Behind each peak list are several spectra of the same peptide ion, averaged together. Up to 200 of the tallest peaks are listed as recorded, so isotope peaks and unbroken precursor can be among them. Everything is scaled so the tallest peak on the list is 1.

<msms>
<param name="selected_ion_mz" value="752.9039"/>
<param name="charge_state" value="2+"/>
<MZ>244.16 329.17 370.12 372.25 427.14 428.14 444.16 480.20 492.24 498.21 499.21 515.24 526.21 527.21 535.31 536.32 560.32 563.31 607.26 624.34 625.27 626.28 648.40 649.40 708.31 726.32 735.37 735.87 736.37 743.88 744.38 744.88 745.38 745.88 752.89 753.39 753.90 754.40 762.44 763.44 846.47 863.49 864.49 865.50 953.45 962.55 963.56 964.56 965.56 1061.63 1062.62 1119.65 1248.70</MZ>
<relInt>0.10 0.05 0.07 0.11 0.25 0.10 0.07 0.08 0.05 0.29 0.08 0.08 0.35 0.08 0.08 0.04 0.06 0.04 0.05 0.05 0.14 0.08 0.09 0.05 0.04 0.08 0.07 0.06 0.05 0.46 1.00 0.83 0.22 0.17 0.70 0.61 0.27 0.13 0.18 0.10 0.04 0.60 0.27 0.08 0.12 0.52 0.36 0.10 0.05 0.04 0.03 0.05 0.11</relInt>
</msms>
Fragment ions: 244.16 y2; 329.17 int TNL; 370.12 b3-NH3; 372.25 y3; 427.14 b4-NH3; 428.14 b4-NH3 13C; 444.16 b4; 492.24 int TNLY; 526.21 b5-NH3; 527.21 b5-NH3 13C; 535.31 y4; 536.32 y4 13C; 624.34 y11^2; 625.27 b6-NH3; 626.28 b6-NH3 13C; 648.40 y5; 649.40 y5 13C; 726.32 b7-NH3; 743.88 precursor-H2O^2; 744.38 precursor-NH3^2; 744.88 precursor-NH3^2 13C; 745.38 precursor-NH3^2 13C2; 745.88 precursor-NH3^2 13C3; 752.89 precursor^2; 753.39 precursor^2 13C; 753.90 precursor^2 13C2; 754.40 precursor^2 13C3; 762.44 y6; 763.44 y6 13C; 846.47 y7-NH3; 863.49 y7; 864.49 y7 13C; 865.50 y7 13C2; 953.45 b9-NH3; 962.55 y8; 963.56 y8 13C; 964.56 y8 13C2; 965.56 y8 13C3; 1061.63 y9; 1062.62 y9 13C
Best match: QEEGVVTNLYKPK
Assignment confidence: near certain
Calculated mass: 1503.7933 Da; Bonds covered: 9 of 12

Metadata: Biological source: Zea mays. Fragmentation type: CID.